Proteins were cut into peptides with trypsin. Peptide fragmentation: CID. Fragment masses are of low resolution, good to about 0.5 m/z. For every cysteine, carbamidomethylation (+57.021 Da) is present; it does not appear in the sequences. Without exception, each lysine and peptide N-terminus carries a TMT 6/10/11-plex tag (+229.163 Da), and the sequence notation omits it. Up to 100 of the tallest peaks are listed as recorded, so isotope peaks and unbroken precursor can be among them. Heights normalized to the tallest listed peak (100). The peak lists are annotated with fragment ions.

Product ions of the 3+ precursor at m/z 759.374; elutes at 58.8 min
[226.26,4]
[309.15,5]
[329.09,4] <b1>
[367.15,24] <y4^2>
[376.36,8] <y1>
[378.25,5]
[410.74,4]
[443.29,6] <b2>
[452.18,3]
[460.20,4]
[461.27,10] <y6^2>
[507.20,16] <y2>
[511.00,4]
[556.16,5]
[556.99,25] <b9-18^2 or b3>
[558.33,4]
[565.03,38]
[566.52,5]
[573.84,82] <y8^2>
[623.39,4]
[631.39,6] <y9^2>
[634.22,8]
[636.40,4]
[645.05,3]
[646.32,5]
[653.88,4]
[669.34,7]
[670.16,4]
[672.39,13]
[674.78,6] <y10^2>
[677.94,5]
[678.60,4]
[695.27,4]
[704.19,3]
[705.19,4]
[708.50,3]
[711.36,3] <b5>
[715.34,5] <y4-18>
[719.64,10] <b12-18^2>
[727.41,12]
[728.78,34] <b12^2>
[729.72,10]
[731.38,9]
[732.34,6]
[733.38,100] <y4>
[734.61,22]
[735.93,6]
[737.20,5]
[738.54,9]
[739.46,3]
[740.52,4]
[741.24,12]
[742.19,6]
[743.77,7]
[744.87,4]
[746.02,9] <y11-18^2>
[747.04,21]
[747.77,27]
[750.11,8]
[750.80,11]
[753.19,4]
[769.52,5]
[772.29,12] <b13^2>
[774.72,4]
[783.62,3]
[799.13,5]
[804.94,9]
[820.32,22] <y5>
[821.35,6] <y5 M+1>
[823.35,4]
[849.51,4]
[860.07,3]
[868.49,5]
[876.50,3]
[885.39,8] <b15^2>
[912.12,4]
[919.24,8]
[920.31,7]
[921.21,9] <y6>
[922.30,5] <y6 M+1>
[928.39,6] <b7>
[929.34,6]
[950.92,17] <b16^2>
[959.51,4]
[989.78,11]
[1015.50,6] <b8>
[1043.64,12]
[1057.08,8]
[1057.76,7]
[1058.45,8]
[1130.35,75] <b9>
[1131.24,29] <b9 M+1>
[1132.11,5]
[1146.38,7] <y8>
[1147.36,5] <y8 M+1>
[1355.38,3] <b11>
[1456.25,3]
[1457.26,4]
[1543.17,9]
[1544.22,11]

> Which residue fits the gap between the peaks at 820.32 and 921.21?
The interval measures 100.89 and matches threonine (T), residue mass 101.05.

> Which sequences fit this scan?
VNNPGGCSDPQTSPEMK
Estimated probability: 0.99

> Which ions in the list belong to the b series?
b1, b2, b5, b7, b8, b9, b11, b12, b13, b15 and b16.

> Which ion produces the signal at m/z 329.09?
Peak at m/z 329.09, assigned b1: the first residue (V), charge 1+.